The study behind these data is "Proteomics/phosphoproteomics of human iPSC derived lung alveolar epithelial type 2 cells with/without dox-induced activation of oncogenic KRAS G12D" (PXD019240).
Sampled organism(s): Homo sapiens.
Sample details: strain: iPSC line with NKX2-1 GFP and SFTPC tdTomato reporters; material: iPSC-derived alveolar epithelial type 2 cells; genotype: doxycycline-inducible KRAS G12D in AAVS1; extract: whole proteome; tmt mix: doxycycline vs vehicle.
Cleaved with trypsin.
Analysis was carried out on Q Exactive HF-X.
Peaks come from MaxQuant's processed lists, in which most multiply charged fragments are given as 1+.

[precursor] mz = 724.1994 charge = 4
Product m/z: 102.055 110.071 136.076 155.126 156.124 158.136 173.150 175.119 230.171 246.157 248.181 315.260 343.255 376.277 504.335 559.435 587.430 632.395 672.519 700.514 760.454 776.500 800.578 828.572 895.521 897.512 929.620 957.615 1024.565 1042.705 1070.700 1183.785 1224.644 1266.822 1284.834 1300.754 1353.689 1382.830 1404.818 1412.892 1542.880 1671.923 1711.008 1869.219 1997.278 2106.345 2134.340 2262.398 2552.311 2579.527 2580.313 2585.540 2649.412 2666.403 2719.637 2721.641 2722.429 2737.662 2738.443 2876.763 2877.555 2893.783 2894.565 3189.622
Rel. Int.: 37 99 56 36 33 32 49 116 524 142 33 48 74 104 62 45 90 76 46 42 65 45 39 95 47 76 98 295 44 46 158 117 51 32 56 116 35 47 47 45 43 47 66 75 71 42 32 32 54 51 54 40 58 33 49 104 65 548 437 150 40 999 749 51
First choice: (+229.16)-K(+229.16)IQEILTQVK(+229.16)QHQQQK(+229.16) (confidence 99%)
PTMs: a TMT 6/10/11-plex tag on the N-terminus, a TMT 6/10/11-plex tag on K1, a TMT 6/10/11-plex tag on K10 and a TMT 6/10/11-plex tag on K16 | Formula: C118[13C]16H229N31[15N]4O34 | Calculated monoisotopic mass: 2892.7684 Da | Mass error: +0.0 ppm | Cleavages seen: 15 of 15 | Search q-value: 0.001 | Observed mass: 2892.768 Da | Residues whose order the peaks leave open: none
Peaks accounted for:
| m/z | ion |
|---|---|
| 102.055 | immonium E |
| 110.071 | immonium H |
| 230.171 | tag ion |
| 376.277 | y1 |
| 504.335 | y2 |
| 559.435 | a1 |
| 587.430 | b1 |
| 632.395 | y3 |
| 672.519 | a2 |
| 700.514 | b2 |
| 760.454 | y4 |
| 800.578 | a3 |
| 828.572 | b3 |
| 897.512 | y5 |
| 929.620 | a4 |
| 957.615 | b4 |
| 1042.705 | a5 |
| 1070.700 | b5 |
| 1183.785 | b6 |
| 1266.822 | b7-H2O |
| 1284.834 | b7 |
| 1382.830 | y7 |
| 1412.892 | b8 |
| 1711.008 | y10 |
| 1869.219 | b10 |
| 1997.278 | b11 |
| 2106.345 | a12 |
| 2134.340 | b12 |
| 2262.398 | b13 |
| 2893.783 | precursor |